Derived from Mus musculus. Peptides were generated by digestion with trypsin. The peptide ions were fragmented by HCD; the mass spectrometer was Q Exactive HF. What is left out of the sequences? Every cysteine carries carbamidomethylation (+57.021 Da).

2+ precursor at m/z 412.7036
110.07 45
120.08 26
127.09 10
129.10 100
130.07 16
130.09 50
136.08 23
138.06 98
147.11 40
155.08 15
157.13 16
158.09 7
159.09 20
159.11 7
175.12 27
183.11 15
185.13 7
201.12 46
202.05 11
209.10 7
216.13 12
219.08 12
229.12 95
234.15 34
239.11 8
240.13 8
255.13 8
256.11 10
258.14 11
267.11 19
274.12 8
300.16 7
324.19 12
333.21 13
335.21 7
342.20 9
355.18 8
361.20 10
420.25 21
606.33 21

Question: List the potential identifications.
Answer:
#1 AM[+15.9949]WSVSK 99%

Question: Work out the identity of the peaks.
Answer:
y1-H2O 129.10
y1-NH3 130.09
y1 147.11
b2-CH4SO 155.08
W immonium 159.09
y2-H2O 216.13
b2 219.08
y2 234.15
y3 333.21
y4 420.25
y5 606.33

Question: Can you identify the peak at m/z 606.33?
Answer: The signal at m/z 606.33 is annotated y5: the last 5 residues (WSVSK), charge 1+.

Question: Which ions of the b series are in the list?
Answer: b2.

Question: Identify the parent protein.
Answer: BPI fold-containing family B member 1 (Bpifb1, Q61114), residues 458 to 464.